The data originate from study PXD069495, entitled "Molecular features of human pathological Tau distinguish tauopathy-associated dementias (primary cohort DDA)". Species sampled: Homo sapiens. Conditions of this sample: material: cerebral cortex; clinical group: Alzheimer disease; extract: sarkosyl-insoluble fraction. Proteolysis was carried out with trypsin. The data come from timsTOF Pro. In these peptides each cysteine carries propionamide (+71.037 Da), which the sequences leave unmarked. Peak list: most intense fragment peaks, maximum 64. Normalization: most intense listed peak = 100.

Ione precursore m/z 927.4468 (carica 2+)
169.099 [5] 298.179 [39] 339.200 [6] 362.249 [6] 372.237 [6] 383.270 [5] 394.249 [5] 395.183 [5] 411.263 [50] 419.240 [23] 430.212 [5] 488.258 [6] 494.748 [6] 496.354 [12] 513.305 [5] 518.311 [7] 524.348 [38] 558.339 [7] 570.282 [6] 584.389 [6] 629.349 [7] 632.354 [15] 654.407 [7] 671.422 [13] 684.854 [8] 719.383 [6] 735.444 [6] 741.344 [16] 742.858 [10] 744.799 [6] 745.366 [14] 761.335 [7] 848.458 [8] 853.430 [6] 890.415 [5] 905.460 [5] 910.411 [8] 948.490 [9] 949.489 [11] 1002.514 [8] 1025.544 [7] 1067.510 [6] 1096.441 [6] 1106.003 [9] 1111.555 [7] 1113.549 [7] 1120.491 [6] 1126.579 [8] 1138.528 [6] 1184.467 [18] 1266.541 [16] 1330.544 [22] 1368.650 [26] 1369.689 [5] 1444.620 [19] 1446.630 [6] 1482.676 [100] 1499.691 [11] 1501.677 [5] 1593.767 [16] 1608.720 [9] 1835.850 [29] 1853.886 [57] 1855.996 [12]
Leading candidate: SPLIIFSDCDM(+15.99)NNAVK
Certainty: 90%
Mods: oxidation on M11; Precursor mass error: +4.9 ppm; Intensity explained: 31%; Bonds covered: 6 of 15; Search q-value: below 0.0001; Precursor neutral mass: 1852.879 Da; Order taken from the database: S1-L3, D8-A14, V15-K16
Assigned peaks:
298.179: b3
383.270: a4
411.263: b4
496.354: a5
524.348: b5
584.389: PLIIF internal
671.422: b6
1096.441: y9
1330.544: y11
1608.720: b14
1853.886: prec